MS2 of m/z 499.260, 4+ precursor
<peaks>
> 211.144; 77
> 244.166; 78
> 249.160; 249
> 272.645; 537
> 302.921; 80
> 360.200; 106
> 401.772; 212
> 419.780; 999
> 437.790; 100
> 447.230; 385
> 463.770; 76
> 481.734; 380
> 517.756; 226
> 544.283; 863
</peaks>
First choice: EDDKPKEEVAPLVPSANR - possible
Observed mass: 1993.011 Da
What each peak is:
  211.144 int PL
  272.645 y5²⁺
  360.200 y3
  447.230 y4
  544.283 y5

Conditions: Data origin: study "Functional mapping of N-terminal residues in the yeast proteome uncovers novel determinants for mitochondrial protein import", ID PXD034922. Origin (species): Saccharomyces cerevisiae. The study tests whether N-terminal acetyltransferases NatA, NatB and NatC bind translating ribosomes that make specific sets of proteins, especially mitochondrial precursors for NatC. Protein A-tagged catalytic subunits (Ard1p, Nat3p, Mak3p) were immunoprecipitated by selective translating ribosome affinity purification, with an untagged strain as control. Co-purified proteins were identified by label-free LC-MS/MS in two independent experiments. Experimental condition: strain: BY4741; material: cells; genotype: MAK3-protein A tagged; treatment: bait Mak3p (NatC); extract: IgG affinity purification of translating ribosomes (sel-TRAP). Cleaved with trypsin. Fragmentation: HCD; instrument: Q Exactive.